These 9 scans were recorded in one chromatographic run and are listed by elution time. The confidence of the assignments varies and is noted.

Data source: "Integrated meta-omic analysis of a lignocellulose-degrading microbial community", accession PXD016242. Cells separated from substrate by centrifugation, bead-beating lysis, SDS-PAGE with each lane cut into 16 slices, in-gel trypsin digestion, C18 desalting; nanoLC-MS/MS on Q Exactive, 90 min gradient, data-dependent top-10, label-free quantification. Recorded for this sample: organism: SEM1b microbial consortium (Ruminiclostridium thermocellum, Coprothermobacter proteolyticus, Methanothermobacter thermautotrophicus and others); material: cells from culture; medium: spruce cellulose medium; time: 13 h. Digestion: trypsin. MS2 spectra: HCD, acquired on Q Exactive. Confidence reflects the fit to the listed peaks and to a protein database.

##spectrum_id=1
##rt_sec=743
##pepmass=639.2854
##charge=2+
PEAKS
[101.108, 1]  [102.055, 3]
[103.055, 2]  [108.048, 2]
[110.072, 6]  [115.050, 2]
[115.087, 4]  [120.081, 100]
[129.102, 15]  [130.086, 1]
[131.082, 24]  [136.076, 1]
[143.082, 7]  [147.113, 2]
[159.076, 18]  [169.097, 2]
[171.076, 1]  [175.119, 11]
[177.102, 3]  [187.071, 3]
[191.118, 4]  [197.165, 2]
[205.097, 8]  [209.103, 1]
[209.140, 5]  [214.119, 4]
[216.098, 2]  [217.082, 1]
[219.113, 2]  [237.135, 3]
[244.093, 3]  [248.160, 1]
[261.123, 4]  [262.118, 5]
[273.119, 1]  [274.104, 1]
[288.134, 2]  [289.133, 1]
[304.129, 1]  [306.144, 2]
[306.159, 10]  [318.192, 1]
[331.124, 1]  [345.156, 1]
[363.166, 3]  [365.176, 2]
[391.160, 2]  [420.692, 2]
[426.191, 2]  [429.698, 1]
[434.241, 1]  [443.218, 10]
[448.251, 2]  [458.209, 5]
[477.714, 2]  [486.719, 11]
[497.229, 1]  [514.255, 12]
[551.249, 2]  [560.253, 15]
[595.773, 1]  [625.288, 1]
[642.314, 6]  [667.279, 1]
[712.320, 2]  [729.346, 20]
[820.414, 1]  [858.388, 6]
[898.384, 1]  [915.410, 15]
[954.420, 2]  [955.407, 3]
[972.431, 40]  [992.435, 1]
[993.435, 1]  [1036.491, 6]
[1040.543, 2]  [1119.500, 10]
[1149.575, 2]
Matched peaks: -
Candidate: unassigned

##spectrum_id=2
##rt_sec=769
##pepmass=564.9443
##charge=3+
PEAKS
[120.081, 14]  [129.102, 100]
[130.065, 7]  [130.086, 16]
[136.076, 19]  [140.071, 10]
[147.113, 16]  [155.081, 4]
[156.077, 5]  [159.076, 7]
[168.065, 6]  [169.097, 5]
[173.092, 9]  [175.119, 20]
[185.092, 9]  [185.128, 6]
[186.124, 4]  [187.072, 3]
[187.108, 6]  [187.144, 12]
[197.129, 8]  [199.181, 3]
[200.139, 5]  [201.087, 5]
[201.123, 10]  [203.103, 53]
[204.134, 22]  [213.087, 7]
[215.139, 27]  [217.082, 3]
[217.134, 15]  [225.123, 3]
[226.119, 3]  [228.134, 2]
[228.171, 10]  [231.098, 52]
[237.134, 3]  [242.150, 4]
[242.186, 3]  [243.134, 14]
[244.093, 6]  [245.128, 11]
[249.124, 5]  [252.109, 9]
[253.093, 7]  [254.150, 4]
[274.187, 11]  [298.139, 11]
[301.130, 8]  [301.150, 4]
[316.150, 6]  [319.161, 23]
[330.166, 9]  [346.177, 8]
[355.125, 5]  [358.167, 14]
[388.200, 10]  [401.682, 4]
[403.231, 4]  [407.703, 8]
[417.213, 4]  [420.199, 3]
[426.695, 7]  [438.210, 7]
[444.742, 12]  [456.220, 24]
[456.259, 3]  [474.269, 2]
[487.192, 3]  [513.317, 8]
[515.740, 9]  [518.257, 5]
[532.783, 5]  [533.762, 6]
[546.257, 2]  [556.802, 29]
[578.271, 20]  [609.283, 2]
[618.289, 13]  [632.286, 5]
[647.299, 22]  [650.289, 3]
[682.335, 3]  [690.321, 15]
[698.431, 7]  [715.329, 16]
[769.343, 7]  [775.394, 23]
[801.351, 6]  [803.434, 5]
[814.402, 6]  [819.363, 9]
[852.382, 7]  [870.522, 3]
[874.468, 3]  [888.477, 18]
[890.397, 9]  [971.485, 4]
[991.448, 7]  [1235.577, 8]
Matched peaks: -
Candidate: none found

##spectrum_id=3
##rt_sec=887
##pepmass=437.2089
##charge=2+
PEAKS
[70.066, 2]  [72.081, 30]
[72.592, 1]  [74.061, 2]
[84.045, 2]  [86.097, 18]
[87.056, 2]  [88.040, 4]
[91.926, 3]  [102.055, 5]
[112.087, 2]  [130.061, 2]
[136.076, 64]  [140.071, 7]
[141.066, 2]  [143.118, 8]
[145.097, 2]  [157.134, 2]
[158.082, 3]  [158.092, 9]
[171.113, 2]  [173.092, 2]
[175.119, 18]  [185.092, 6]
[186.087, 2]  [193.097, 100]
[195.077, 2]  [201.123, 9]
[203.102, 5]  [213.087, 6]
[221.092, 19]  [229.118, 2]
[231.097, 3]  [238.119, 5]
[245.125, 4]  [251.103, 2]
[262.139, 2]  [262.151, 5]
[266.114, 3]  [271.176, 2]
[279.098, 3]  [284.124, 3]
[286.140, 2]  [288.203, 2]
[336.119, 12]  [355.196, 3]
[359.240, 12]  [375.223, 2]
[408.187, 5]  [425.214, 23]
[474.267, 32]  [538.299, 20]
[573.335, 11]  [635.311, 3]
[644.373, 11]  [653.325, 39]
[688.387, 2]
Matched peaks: y1 175.12, y2 262.15, y3 425.21, y4 538.30, y5 653.33, b2 221.09, b3 336.12, y1-NH3 158.09, y2-NH3 245.13, y3-NH3 408.19, y5-H2O 635.31, a2 193.10, internal-DI-CO 201.12, internal-DI 229.12, internal-YS 251.10, internal-YD 279.10, immonium L/I 86.10, immonium D 88.04, immonium R-NH3 112.09, immonium Y 136.08
Candidate: GYDIYSR (very likely)
Mass error: +0.5 ppm
Share of listed intensity explained: 66%
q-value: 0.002

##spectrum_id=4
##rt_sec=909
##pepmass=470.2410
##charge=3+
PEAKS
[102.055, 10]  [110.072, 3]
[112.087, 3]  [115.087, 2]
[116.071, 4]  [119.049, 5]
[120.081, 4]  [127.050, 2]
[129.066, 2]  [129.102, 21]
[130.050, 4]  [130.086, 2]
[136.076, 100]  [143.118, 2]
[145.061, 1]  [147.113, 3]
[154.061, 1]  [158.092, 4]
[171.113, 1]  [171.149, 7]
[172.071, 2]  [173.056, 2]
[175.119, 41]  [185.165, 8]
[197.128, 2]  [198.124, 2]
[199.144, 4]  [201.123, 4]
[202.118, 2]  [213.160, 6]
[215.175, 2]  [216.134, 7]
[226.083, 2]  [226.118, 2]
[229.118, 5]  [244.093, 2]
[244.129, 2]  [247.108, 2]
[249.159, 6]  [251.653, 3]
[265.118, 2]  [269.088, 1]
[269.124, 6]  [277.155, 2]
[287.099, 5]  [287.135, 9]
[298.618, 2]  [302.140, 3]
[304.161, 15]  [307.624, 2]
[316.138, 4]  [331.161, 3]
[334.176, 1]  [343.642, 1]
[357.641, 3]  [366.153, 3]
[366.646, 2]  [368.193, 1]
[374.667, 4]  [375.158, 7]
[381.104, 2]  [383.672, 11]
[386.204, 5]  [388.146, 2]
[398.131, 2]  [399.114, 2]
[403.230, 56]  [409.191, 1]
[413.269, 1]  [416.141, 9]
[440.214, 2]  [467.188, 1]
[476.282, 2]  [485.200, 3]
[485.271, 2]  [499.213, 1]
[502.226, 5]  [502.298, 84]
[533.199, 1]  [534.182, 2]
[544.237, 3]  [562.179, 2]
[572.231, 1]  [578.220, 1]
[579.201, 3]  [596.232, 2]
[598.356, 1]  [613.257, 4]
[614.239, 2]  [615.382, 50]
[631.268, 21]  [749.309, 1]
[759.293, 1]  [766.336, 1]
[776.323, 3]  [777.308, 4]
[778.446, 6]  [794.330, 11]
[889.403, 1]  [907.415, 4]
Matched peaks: -
Candidate: no confident match

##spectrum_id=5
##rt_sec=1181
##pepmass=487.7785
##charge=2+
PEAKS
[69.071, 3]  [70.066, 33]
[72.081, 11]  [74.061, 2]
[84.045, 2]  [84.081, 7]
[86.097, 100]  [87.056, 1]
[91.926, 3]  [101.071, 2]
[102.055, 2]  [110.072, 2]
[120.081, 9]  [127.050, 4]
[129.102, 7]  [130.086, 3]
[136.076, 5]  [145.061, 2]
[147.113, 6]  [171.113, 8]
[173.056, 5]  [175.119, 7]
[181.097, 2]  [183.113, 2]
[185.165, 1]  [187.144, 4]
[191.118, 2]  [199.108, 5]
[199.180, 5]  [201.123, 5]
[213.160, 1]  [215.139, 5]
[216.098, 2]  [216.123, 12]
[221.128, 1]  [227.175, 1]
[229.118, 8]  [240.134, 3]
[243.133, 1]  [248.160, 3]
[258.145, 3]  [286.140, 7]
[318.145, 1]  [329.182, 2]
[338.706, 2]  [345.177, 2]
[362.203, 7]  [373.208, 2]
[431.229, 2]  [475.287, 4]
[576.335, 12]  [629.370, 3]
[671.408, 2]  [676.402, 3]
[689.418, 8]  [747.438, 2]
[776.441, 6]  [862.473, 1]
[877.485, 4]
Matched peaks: y1 147.11, y2 248.16, y3 362.20, y4 475.29, y5 576.34, y6 689.42, b2 173.06, b3 286.14, y1-H2O 129.10, y1-NH3 130.09, y3-NH3 345.18, y6-H2O 671.41, a2 145.06, a3 258.15, internal-LT-CO 187.14, internal-IL-CO 199.18, internal-DI-CO 201.12, internal-LT 215.14, internal-NT 216.10, internal-IL 227.18, internal-DI 229.12, internal-TIN 329.18, immonium T 74.06, immonium K-NH3 84.08, immonium L/I 86.10, immonium N 87.06
Candidate: GDILTINTK (near certain)
Mass error: -2.0 ppm
Share of listed intensity explained: 59%
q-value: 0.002

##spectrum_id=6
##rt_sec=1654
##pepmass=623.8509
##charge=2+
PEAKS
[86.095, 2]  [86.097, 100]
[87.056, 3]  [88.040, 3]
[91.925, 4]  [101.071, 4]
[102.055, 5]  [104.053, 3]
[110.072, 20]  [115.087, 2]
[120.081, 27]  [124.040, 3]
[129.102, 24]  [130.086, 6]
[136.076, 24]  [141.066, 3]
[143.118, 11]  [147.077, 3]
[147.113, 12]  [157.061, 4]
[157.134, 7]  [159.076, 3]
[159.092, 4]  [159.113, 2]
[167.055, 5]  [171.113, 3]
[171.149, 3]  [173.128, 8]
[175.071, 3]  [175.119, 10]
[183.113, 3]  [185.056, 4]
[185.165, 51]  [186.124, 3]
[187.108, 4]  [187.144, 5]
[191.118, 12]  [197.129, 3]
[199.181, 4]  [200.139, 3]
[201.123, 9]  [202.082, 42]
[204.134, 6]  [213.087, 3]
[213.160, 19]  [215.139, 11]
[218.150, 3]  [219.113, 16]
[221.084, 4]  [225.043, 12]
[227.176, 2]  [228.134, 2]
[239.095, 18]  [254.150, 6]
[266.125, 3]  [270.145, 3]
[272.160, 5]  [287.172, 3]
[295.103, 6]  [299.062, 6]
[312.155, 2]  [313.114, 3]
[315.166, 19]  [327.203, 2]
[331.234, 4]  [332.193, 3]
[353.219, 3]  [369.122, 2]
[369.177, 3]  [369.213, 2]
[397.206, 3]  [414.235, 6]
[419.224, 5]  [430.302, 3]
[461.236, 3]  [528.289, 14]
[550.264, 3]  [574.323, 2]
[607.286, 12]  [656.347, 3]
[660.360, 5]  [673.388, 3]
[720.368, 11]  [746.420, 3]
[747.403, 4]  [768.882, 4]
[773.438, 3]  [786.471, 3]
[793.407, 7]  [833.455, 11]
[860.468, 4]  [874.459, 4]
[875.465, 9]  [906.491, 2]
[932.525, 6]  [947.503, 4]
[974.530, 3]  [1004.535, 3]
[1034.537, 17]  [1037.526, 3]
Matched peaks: y1 147.11, y2 218.15, y3 331.23, y4 430.30, y6 660.36, y7 773.44, y8 860.47, y9 947.50, y10 1034.54, b2 213.16, y1-H2O 129.10, y1-NH3 130.09, y2-H2O 200.14, y2-NH3 201.12, b4-H2O 369.21, a2 185.17, immonium L/I 86.10, immonium D 88.04
Candidate: LVSSSLDDVLAK (near certain)
Mass error: +4.5 ppm
Share of listed intensity explained: 35%
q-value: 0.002

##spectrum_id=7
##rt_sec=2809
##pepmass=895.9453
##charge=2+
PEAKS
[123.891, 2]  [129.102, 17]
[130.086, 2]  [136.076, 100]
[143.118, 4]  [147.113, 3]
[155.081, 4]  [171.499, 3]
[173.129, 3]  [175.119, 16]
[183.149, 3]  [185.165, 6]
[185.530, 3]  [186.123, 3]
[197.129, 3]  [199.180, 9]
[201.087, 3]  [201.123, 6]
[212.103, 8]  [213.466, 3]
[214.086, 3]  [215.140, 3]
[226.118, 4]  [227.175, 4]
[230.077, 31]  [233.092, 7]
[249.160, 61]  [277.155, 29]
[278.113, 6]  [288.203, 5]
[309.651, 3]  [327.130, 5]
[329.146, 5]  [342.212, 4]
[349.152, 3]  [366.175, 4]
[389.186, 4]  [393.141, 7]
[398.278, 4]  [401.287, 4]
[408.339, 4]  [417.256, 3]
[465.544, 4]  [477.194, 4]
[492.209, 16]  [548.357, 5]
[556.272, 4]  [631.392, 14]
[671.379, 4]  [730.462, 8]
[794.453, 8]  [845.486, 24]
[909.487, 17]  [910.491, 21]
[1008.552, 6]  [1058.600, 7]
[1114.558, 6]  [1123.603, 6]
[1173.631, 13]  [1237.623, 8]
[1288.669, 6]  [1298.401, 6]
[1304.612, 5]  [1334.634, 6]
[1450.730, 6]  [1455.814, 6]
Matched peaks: y1 175.12, y2 288.20, y3 401.29, y4 548.36, y6 794.45, y7 909.49, y8 1008.55, y10 1237.62, b2 277.16, y5-CH4SO 631.39, y6-CH4SO 730.46, y7-CH4SO 845.49, y9-CH4SO 1058.60, y10-CH4SO 1173.63, y11-NH3 1334.63, y12-CH4SO 1450.73, a2 249.16, internal-LL-CO 199.18, internal-LL 227.18, internal-ND 230.08, internal-YN 278.11, internal-DNV 329.15, internal-YND 393.14, immonium Y 136.08
Candidate: YLYNDNVDVM[+15.9949]FLLR (near certain)
Mass error: +2.9 ppm
Share of listed intensity explained: 65%
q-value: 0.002

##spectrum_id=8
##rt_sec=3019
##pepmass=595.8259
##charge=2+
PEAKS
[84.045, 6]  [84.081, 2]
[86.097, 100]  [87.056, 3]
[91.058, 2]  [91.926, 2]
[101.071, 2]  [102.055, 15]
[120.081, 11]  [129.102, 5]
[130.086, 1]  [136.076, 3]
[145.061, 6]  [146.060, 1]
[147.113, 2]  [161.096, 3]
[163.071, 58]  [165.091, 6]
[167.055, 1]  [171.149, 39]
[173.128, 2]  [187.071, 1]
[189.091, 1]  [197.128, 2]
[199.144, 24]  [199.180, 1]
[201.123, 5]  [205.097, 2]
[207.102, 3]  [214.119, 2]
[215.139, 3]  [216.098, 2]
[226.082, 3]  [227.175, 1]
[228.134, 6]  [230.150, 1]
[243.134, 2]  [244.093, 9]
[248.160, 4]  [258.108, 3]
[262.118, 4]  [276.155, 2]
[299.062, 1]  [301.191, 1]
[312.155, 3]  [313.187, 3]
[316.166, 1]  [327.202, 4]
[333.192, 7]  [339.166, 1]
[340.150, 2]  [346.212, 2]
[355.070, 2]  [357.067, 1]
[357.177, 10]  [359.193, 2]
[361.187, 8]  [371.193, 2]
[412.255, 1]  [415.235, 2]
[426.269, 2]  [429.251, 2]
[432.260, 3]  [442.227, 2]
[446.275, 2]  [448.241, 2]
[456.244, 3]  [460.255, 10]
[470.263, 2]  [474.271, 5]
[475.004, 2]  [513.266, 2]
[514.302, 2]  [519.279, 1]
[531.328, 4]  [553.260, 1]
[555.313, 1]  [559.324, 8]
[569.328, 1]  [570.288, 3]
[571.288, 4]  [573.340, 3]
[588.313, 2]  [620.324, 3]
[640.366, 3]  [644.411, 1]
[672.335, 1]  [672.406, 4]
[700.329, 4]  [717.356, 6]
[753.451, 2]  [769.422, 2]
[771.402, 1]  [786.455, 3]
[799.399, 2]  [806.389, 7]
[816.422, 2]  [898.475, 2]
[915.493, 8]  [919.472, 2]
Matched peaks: y2 163.07, y3 276.16, b2 199.14, b3 346.21, b5 460.26, b6 559.32, b7 672.41, b8 786.46, b9 915.49, y2-H2O 145.06, b8-NH3 769.42, b9-NH3 898.48, a2 171.15, a5 432.26, a6 531.33, a7 644.41, internal-IS-CO 173.13, internal-IS 201.12, internal-FG 205.10, internal-GGV 214.12, internal-EI-CO 215.14, internal-NE-CO 216.10, internal-NE-H2O 226.08, internal-LN 228.13, internal-EI 243.13, internal-NE 244.09, internal-FGG 262.12, internal-VLN 327.20, internal-LNE-H2O 339.17, internal-LNE 357.18, internal-VFGG 361.19, internal-VLNE 456.24, internal-LNEI 470.26, immonium E-H2O 84.05, immonium L/I 86.10, immonium N 87.06, immonium E 102.06, immonium F 120.08
Candidate: VVFGGVLNEISG (very likely)
Mass error: +2.5 ppm
Share of listed intensity explained: 72%
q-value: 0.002

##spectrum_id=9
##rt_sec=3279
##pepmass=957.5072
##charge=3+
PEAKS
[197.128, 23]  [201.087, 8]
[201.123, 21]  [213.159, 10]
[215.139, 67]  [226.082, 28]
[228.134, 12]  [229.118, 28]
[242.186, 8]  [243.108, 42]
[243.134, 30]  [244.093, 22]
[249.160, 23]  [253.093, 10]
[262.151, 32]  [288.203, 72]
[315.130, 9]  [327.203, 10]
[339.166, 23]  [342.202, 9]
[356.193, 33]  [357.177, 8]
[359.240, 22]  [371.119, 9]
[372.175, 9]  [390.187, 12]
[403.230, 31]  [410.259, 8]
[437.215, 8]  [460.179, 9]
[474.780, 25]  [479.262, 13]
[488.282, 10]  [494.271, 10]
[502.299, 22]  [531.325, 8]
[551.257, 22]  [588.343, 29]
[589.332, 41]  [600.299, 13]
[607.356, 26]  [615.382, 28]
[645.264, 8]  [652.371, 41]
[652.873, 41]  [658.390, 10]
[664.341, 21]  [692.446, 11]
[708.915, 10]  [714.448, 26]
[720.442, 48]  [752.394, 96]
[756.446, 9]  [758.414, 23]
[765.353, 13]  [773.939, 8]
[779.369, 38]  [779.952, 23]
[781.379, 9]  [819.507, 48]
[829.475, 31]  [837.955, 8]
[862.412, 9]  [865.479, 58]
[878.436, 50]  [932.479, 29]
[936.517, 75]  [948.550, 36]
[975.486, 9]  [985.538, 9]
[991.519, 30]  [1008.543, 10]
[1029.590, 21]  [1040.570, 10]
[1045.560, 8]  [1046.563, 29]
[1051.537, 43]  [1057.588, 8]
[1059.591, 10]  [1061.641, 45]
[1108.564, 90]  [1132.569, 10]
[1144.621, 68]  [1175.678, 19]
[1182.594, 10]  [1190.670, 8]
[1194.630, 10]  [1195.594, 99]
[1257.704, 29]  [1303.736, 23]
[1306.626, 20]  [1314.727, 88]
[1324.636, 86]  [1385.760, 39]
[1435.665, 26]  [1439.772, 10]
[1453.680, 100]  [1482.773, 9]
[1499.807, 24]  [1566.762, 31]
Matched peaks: -
Candidate: no confident match